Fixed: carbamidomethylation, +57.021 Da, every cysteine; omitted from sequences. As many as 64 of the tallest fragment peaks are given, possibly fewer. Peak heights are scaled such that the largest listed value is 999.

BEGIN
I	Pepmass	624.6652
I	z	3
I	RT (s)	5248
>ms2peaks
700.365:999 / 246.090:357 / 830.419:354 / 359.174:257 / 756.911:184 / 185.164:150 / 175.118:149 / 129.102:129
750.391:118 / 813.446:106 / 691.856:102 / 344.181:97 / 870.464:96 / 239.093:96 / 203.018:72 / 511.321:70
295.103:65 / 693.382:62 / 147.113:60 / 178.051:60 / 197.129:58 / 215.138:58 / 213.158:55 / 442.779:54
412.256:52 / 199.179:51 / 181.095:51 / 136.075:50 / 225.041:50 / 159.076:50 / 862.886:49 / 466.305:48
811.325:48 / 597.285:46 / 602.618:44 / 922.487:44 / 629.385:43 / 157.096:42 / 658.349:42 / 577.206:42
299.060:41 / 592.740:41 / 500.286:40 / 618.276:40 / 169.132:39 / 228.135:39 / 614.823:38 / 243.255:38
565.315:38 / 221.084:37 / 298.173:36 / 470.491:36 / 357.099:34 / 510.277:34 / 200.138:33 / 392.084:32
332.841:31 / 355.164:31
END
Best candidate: VICNASVEDRVPPFLR, 90%
Mods: only the fixed ones
Formula: C82H134N24O24S
Monoisotopic mass: 1870.9724 Da
Error: +0.8 ppm
Share of listed intensity explained: 20%
Cleavages seen: 7 of 15
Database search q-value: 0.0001
Organism: Bacillus atrophaeus
Assignments:
  175.118 y1
  629.385 y5
  442.779 y7²⁺
  500.286 y8²⁺
  693.382 y12²⁺
  750.391 y13²⁺
  830.419 y14²⁺
  213.158 b2
  185.164 a2

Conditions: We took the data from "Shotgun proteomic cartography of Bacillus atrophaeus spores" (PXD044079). The sample is from Bacillus atrophaeus ATCC 9372. Proteins were proteolysed with trypsin. The mass spectrometer used for acquisition was Q Exactive HF.